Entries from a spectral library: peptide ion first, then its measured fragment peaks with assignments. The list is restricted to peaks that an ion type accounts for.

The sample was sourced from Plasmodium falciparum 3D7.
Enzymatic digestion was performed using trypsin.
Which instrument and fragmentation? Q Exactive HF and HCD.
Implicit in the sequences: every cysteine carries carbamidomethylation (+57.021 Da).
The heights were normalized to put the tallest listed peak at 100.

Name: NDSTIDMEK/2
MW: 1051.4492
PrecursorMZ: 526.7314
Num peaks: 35
74.060 13 Imm-T
84.045 12 Imm-E-H2O
84.081 51 Imm-K-NH3
86.097 77 Imm-L/I
87.056 79 a1
88.040 100 Imm-D
102.056 10 Imm-E
104.053 21 Imm-M
129.102 62 y1-H2O
130.086 32 y1-NH3
147.113 67 y1
161.092 7 internal-ST-CO
171.076 10 internal-ST-H2O
189.087 11 internal-ST
202.082 61 a2
212.066 13 b2-H2O
213.050 29 b2-NH3
219.079 13 internal-DM-CO
229.118 8 internal-ID
230.077 65 b2
247.075 19 internal-DM
258.144 39 y2-H2O
261.090 11 internal-ME
276.155 40 y2
299.099 11 b3-H2O
330.165 22 internal-TID
376.117 11 internal-DME
407.196 60 y3
417.198 19 internal-DSTI
504.214 10 y4-H2O
522.222 80 y4
635.307 41 y5
736.352 32 y6
823.386 40 y7
938.410 8 y8
Certainty: confident